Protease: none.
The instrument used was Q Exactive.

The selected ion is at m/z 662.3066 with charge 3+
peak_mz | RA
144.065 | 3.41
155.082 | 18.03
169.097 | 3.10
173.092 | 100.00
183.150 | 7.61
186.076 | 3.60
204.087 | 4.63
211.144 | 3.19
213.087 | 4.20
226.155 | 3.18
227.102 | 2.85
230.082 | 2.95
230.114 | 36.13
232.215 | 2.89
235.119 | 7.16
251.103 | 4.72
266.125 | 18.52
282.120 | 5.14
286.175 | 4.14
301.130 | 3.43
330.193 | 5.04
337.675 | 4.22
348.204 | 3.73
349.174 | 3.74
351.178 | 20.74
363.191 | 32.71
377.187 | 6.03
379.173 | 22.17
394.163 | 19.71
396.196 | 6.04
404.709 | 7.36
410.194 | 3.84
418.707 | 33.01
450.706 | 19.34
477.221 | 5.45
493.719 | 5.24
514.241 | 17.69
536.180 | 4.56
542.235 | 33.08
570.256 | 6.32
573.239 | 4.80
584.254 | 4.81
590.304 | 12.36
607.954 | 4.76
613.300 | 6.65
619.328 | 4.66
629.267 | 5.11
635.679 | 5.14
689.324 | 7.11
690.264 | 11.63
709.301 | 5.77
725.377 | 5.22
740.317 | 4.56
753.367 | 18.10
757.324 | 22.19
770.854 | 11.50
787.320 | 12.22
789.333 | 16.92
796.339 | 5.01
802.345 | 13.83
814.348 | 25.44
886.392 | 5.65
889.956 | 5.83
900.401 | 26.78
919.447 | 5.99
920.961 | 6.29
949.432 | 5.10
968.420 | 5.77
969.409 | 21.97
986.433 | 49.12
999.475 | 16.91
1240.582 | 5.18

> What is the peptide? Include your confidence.
- LPHQNYM[Oxidation]VPSGHYSQGPG (0.99)

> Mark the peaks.
| m/z | ion |
|---|---|
| 173.092 | y2 |
| 230.114 | y3 |
| 802.345 | y8 |
| 986.433 | y10 |
| 493.719 | y10++ |
| 211.144 | b2 |
| 348.204 | b3 |
| 590.304 | b5 |
| 753.367 | b6 |
| 377.187 | b6++ |
| 900.401 | b7 |
| 450.706 | b7++ |
| 999.475 | b8 |
| 1240.582 | b11 |
| 689.324 | b12++ |
| 770.854 | b13++ |
| 155.082 | y2-H2O |
| 968.420 | y10-H2O |
| 969.409 | y10-NH3 |
| 330.193 | b3-H2O |
| 183.150 | a2 |
| 725.377 | a6 |
| 235.119 | internal PH |
| 251.103 | internal YS |
| 266.125 | internal HQ |
| 282.120 | internal SGH |
| 301.130 | internal HY |
| 379.173 | internal PSGH |
| 477.221 | internal PHQN |
| 542.235 | internal PSGHY |
| 629.267 | internal PSGHYS |
| 787.320 | internal PHQNYM[Oxidation] |

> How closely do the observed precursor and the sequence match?
We calculate m/z 662.3039, so the error is +4.1 ppm.